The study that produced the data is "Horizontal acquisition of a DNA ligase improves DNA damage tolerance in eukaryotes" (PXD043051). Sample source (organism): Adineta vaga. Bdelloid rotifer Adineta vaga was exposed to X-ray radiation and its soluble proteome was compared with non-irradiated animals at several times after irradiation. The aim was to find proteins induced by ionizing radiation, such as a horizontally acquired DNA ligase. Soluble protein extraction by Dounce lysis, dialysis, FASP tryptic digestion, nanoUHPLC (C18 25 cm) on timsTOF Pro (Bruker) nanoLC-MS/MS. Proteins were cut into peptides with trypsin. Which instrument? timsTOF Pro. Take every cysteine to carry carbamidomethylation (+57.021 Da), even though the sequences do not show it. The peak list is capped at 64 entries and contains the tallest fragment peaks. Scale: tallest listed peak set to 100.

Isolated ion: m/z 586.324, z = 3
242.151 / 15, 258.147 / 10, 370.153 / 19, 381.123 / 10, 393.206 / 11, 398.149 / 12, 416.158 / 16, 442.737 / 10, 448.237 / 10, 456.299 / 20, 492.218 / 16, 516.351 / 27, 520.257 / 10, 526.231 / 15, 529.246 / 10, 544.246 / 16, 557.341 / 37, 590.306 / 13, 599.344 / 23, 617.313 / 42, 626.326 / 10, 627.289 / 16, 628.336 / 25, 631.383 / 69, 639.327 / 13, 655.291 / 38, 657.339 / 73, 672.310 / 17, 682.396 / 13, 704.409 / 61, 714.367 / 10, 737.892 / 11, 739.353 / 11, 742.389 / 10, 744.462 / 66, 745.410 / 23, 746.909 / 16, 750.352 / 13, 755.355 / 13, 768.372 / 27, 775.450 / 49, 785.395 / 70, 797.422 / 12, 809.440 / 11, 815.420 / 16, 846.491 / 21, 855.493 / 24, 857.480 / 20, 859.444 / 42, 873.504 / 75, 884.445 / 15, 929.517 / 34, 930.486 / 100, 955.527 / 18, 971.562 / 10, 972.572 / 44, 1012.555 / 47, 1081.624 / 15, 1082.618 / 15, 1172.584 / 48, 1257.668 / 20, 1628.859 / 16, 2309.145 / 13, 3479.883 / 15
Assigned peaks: 516.351 y4 | 631.383 y5 +D | 744.462 y6 +I | 873.504 y7 +E | 972.572 y8 +V | 1628.859 y13 | 544.246 b4 | 657.339 b5 +L | 785.395 b6 +Q | 393.206 b6^2+ | 884.445 b7 +V | 442.737 b7^2+ | 258.147 y2-NH3 | 855.493 y7-H2O | 955.527 y8-NH3 | 1082.618 y9-H2O | 737.892 y12-NH3^2+ | 526.231 b4-H2O | 639.327 b5-H2O | 768.372 b6-NH3 | 797.422 b13-NH3^2+ | 416.158 int(HDY)
Suggested sequence: KHDYLQVEIDKLQK 50%; KHDYIQVEIDKLQK 50%
Mass alone cannot separate the I and L versions.
Precursor neutral mass: 1755.950 Da